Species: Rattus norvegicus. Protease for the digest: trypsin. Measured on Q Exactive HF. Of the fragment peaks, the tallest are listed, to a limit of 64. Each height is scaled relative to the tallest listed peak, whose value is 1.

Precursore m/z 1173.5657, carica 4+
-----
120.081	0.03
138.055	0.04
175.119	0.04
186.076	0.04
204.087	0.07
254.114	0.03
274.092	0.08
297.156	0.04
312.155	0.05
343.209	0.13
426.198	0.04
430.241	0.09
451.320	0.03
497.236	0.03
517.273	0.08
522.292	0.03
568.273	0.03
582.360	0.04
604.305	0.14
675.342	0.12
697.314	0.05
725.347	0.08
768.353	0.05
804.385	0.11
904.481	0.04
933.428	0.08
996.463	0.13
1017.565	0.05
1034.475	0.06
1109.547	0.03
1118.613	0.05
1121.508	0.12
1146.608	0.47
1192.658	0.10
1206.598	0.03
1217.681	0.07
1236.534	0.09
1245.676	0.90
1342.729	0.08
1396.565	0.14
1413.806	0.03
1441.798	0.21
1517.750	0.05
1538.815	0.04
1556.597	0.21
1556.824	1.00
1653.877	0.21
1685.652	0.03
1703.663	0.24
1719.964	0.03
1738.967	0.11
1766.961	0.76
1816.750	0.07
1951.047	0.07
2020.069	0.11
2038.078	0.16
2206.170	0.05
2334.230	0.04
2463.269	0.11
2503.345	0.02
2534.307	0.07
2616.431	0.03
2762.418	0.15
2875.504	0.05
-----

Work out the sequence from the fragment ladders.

In neutral form, the 4+ precursor at m/z 1173.5657 has a mass of 4690.234 Da.

Beginning at water plus a proton (19.018), read the y ions from the C-terminus:
y1 175.119: +156.101 = R
y3 343.209: +168.090 = possibly A + P (order not shown)
y4 430.241: +87.032 = S
y5 517.273: +87.032 = S
y6 604.305: +87.032 = S
y7 675.342: +71.037 = A
y8 804.385: +129.043 = E
y9 933.428: +129.043 = E
y10 1034.475: +101.047 = T
y11 1121.508: +87.033 = S
y12 1236.534: +115.026 = D
y13 1396.565: +160.031 = C(+57.02)
y14 1556.597: +160.032 = C(+57.02)
y15 1703.663: +147.066 = F
y16 1816.750: +113.087 = L/I
Remainder from the last y ion to MH+: 2874.49 = a stretch that the mass alone does not identify

b ions, from the N-terminus, starting at a proton (1.007):
b? 904.481: +903.474 = a stretch that the mass alone does not identify
b? 1017.565: +113.084 = L/I
b? 1146.608: +129.043 = E
b? 1245.676: +99.068 = V
b? 1342.729: +97.053 = P
b? 1441.798: +99.069 = V
b? 1556.824: +115.026 = D
b? 1653.877: +97.053 = P
b? 1766.961: +113.084 = L/I
b? 1951.047: +184.086 = possibly P + S (order not shown)
b? 2038.078: +87.031 = S
b? 2206.170: +168.092 = possibly A + P (order not shown)
b? 2334.230: +128.060 = Q
b? 2463.269: +129.039 = E
b? 2534.307: +71.038 = A
b? 2762.418: +228.111 = possibly D + L/I, or E + V, or M + P (order not shown)
b? 2875.504: +113.086 = L/I

Sequence with mass gaps: <903.474>LEVPVDPL<184.086>S<168.092>QEA<228.111>LLFC[Carbamidomethyl]C[Carbamidomethyl]DSTEEASSS<168.090>R. Any L could be I.

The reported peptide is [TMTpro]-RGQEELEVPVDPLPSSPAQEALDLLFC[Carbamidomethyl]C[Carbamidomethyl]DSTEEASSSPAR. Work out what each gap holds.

903.474: [TMTpro]-RGQEE, 903.473 by calculation
184.086: PS, 184.085 by calculation
168.092: PA, 168.090 by calculation
228.111: LD, 228.111 by calculation
168.090: PA, 168.090 by calculation
Total: 4690.234 Da calculated, 4690.234 Da from the precursor.

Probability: 99%
Fragment annotation:
120.081 Imm-F
175.119 y1
297.156 int. PAQ
312.155 int. PVD
343.209 y3
426.198 int. PAQE
430.241 y4
497.236 int. PAQEA
517.273 y5
522.292 int. PVDPL
568.273 int. PSSPAQ
604.305 y6
675.342 y7
804.385 y8
904.481 b5
933.428 y9
1017.565 b6
1034.475 y10
1118.613 a7
1121.508 y11
1146.608 b7
1217.681 a8
1236.534 y12
1245.676 b8
1342.729 b9
1396.565 y13
1413.806 a10
1441.798 b10
1538.815 b11-H2O
1556.597 y14
1556.824 b11
1653.877 b12
1685.652 y15-H2O
1703.663 y15
1738.967 a13
1766.961 b13
1816.750 y16
1951.047 b15
2020.069 b16-H2O
2038.078 b16
2206.170 b18
2334.230 b19
2463.269 b20
2534.307 b21
2762.418 b23
2875.504 b24